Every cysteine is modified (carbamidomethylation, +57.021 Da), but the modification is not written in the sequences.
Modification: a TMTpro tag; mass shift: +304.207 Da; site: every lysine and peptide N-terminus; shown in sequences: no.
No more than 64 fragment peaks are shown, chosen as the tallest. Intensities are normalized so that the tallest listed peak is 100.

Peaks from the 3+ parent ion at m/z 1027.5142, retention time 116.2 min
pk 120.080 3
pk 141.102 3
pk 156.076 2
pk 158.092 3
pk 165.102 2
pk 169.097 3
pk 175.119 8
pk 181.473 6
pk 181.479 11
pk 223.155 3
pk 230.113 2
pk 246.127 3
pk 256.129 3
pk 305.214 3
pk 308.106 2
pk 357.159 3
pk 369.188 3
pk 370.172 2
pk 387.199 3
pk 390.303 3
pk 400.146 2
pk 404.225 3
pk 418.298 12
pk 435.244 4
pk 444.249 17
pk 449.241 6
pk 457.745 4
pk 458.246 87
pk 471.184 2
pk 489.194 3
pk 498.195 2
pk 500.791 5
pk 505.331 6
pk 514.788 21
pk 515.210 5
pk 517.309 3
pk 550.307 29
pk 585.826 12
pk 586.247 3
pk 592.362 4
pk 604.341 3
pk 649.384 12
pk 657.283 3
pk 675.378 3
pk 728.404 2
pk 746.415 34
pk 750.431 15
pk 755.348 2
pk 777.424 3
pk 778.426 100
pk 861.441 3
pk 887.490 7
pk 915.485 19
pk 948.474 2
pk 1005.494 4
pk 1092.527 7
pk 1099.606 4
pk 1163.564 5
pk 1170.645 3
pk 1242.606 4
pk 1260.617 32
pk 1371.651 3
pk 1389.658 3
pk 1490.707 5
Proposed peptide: LSSGEHIAAFCLTEPASGSDAASIQTR - confident, 99%
Chemical formula: C124[13C]7H211N35[15N]2O46S; Precursor mass error: +0.1 ppm; Intensity explained: 85%; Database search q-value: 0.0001; Order not fixed by the main ion series: F10-L12, Q25-T26
Assignments: 778.426 b5 | 458.246 b6^2 | 746.415 y7 | 1260.617 y13 | 550.307 b8^2 | 514.788 b7^2 | 915.485 b6 | 750.431 a5 | 585.826 b9^2 | 418.298 b1 | 649.384 b4 | 175.119 y1 | 1092.527 y11 | 887.490 a6 | 449.241 b6-18^2 | 505.331 b2 | 1490.707 y15 | 1163.564 y12 | 515.210 PASGSD internal | 1005.494 y10 | 1242.606 y13-18 | 1099.606 b8 | 592.362 b3 | 169.097 PA internal | 387.199 y3-17 | 675.378 y6 | 1389.658 y14 | 390.303 a1 | 404.225 y3 | 604.341 y5 | 305.214 cleaved tag | 120.080 imm F | 861.441 y8 | 158.092 y1-17 | 141.102 PA-28 internal | 1371.651 y14-18 | 256.129 PAS internal | 517.309 y4 | 1170.645 b9 | 230.113 QT internal | 308.106 FC internal | 948.474 y9 | 728.404 y7-18

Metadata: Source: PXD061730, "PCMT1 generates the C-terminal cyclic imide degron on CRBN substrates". The study's record names Homo sapiens and Mus musculus. Sample conditions: run type: fraction series; material: hippocampus; tmt channels: wild type and Crbn knockout mice (4 each); fraction: 7. Protein digestion was performed with trypsin. Note that the data were acquired on Orbitrap Eclipse with HCD fragmentation.